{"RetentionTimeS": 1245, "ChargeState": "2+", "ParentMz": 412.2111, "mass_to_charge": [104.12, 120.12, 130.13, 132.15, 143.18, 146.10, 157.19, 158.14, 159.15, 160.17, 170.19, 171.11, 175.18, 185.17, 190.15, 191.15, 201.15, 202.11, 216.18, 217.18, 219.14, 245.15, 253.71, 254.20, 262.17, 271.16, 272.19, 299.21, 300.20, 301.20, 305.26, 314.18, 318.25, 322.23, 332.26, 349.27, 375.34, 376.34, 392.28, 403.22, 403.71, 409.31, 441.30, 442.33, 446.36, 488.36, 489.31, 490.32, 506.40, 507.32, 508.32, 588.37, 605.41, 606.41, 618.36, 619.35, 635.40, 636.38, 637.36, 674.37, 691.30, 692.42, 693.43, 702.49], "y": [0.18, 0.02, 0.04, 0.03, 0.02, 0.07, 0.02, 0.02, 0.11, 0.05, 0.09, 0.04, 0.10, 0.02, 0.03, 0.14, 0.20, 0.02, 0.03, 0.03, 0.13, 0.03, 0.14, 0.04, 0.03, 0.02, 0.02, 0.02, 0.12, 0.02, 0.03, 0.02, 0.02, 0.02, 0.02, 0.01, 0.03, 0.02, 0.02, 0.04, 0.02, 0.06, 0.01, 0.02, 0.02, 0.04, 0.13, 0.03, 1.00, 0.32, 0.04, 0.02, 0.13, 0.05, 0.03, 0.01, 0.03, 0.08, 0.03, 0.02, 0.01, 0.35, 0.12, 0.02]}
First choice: MSVPSFR
Est. probability: 99%
Close rivals: none
Elemental formula: C36H58N10O10S; Calculated monoisotopic mass: 822.4058 Da; Mass error: +2.2 ppm; Matched intensity: 69%; Cleavages seen: 6 of 6; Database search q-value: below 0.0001; Protein match: NADH dehydrogenase (Quinone) (Nmar_0279, A9A347); Residues the ladder does not order: none
Labelled peaks:
| m/z | ion |
|---|---|
| 158.14 | y1-17 |
| 175.18 | y1 |
| 191.15 | a2 |
| 201.15 | b2-18 |
| 219.14 | b2 |
| 253.71 | y4^2 |
| 300.20 | b3-18 |
| 305.26 | y2-17 |
| 322.23 | y2 |
| 403.22 | precursor-18^2 |
| 409.31 | y3 |
| 488.36 | y4-18 |
| 489.31 | y4-17 |
| 490.32 | y4-17 M+1 |
| 506.40 | y4 |
| 507.32 | y4 M+1 |
| 588.37 | y5-17 |
| 605.41 | y5 |
| 606.41 | y5 M+1 |
| 692.42 | y6 |
| 693.43 | y6 M+1 |

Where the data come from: organism=Nitrosopumilus maritimus SCM1. The protein sample was treated with trypsin for digestion. Instrument of acquisition: Orbitrap Fusion. Low-resolution MS/MS; allow 0.5 m/z on fragment masses.